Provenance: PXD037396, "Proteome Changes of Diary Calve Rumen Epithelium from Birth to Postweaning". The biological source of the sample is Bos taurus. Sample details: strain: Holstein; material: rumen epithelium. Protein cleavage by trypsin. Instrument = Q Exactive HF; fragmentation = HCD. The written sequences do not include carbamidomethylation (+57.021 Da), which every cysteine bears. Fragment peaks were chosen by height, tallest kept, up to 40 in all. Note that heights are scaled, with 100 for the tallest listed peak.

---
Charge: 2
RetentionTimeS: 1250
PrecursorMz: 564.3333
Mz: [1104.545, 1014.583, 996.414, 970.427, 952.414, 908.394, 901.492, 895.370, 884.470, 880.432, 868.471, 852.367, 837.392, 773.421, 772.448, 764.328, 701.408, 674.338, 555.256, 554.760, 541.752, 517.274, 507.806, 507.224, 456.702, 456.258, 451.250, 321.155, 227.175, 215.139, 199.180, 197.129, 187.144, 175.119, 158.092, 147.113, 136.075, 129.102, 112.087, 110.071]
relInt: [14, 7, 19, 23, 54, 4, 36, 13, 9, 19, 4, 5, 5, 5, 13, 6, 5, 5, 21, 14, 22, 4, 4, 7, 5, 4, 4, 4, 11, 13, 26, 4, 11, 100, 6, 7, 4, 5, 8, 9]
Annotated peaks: {"147.113": "y1", "701.408": "y6", "772.448": "y7", "901.492": "y8", "451.250": "y8²⁺", "1014.583": "y9", "227.175": "b2", "868.471": "b8", "129.102": "y1-H2O", "884.470": "y8-NH3", "199.180": "a2", "112.087": "imm R-NH3"}
Hits:
1. LLEAGRPMIK | very high
Modified residues: none | Matched intensity: 25% | Source protein: Short/branched chain specific acyl-CoA dehydrogenase, mitochondrial (ACADSB, Q5EAD4)